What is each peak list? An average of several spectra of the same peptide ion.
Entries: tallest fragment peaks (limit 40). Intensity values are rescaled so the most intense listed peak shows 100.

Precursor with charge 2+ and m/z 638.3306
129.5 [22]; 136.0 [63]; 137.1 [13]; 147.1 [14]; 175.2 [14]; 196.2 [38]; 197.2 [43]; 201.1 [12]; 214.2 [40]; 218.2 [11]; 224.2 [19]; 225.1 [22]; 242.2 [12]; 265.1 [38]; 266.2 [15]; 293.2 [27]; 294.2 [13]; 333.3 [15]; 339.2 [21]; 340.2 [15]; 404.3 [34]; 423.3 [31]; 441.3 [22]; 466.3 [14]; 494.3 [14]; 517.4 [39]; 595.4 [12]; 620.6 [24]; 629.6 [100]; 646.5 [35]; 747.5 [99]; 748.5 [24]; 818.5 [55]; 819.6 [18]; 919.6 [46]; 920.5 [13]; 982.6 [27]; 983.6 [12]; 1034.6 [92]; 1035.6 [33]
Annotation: 175.2 [y1], 333.3 [y3], 404.3 [y4], 517.4 [y5], 646.5 [y6], 747.5 [y7], 818.5 [y8], 919.6 [y9], 1034.6 [y10], 242.2 [b2], 224.2 [b2-H2O], 225.1 [b2-NH3], 339.2 [b3-H2O], 441.3 [b4-NH3], 214.2 [a2], 629.6 [prec-H2O²⁺], 748.5 [y7 M+1], 819.6 [y8 M+1], 920.5 [y9 M+1], 1035.6 [y10 M+1]
Proposed peptide: QLDTATEIAASR - high, 99%
Molecular formula: C52H90N16O21; Calculated monoisotopic mass: 1274.6466 Da; Explained intensity: 62%; Stretches of unproven order: Q1-L2, A10-S11

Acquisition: Species sampled: Zea mays. Peptide fragmentation: HCD. Fragment masses are of low resolution, good to about 0.5 m/z.